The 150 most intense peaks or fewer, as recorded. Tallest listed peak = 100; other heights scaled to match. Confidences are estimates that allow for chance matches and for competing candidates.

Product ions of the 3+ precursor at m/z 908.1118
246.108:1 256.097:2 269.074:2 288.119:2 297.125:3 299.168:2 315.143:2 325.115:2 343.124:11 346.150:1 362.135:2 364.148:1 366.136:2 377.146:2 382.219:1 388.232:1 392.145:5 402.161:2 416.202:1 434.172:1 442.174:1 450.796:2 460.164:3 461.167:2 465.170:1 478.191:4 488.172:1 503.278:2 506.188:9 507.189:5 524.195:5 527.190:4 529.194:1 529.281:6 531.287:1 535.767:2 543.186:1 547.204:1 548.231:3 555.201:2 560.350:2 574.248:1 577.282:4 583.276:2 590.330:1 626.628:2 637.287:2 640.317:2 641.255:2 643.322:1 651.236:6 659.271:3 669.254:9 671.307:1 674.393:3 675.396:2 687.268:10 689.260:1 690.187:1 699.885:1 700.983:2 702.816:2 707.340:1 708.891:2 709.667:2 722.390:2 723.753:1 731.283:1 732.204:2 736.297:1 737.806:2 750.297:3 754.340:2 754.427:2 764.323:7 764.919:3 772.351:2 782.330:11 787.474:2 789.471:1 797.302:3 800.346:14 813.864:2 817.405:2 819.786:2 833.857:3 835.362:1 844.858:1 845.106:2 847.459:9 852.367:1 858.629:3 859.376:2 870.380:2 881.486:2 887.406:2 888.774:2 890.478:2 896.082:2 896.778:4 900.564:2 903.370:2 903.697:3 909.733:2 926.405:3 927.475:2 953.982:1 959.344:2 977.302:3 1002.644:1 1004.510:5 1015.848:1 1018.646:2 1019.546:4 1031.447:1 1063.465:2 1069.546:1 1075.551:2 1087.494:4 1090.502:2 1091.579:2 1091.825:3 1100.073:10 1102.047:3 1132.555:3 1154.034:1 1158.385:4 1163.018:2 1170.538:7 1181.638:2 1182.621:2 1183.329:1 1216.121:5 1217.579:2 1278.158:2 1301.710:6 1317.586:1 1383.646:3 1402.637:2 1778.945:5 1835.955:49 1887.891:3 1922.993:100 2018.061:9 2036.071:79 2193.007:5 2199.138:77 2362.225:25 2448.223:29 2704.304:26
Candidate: DGTSYYLSGSYLNNEGTIINSGLKR (0.99)
Modifications: none
Elemental formula: C118H184N32O42
Calculated mass: 2721.3246 Da
Error: -4.0 ppm
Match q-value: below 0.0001
Source protein: TonB-linked outer membrane protein, SusC/RagA family (SAMN05444388_102529, A0A1M5JH18)
Position in protein: 349-373
Protein's organism: Flavobacterium johnsoniae
Observed mass: 2721.314 Da
Order not fixed by the main ion series: D1-S4, S10-Y11, L12-N13, N14-T17, S21-R25
Labelled peaks: 246.108 a3+, 256.097 b3-H2O+, 288.119 int EGT, 343.124 b4-H2O+, 402.161 int NEGT, 506.188 b5-H2O+, 507.189 b5-H2O+ 13C, 524.195 b5+, 560.350 y5+, 659.271 a6+, 669.254 b6-H2O+, 674.393 y6+, 675.396 y6+ 13C, 687.268 b6+, 764.919 y14++, 772.351 a7+, 782.330 b7-H2O+, 787.474 y7+, 800.346 b7+, 900.564 y8+, 1100.073 y20++, 1216.121 y22-H2O++, 1301.710 y12+, 1778.945 y16+, 1835.955 y17+, 1922.993 y18+, 2018.061 y19-H2O+, 2036.071 y19+, 2199.138 y20+, 2362.225 y21+

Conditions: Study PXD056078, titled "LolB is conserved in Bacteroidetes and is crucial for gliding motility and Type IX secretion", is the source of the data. Source species: Flavobacterium johnsoniae. Digested with trypsin. Instrument: timsTOF Pro.